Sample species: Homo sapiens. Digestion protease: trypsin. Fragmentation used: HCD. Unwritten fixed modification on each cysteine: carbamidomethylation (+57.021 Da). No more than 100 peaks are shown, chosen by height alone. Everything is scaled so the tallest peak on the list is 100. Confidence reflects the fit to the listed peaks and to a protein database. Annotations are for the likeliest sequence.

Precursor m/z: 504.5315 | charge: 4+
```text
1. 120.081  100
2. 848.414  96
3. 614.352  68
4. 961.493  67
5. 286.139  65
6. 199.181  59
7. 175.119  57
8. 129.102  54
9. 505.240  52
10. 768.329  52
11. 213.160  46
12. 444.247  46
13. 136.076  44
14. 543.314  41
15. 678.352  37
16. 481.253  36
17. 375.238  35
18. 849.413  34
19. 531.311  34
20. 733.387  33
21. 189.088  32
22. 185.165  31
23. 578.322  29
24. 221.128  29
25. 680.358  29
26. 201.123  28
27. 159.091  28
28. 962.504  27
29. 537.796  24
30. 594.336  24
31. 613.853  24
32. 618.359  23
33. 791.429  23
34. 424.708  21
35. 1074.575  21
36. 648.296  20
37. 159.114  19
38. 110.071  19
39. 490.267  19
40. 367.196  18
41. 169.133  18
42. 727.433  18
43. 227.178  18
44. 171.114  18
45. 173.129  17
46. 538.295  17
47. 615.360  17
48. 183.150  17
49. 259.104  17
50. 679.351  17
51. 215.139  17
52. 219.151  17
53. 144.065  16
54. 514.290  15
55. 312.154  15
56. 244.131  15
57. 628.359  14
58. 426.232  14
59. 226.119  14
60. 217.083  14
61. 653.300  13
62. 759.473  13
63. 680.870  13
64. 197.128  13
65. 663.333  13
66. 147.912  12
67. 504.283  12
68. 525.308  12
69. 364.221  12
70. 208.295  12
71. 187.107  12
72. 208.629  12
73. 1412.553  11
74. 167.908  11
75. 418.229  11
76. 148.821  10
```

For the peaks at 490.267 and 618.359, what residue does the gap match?
Taking the difference yields 128.092, in agreement with lysine (K), residue mass 128.095.

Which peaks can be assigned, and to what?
[(175.12, "y1"), (375.24, "y3"), (490.27, "y4"), (618.36, "y5"), (733.39, "y6"), (367.20, "y6^2+"), (848.41, "y7"), (424.71, "y7^2+"), (961.49, "y8"), (481.25, "y8^2+"), (1074.58, "y9"), (537.80, "y9^2+"), (594.34, "y10^2+"), (680.36, "y12^2+"), (244.13, "b2"), (444.25, "b4"), (543.31, "b5"), (226.12, "b2-18"), (426.23, "b4-18"), (525.31, "b5-18"), (286.14, "internal-LGD"), (538.30, "y9^2+ isotope"), (849.41, "y7 isotope"), (962.50, "y8 isotope")]

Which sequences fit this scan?
DKTVVLGDLLIDDKDTVR - 99%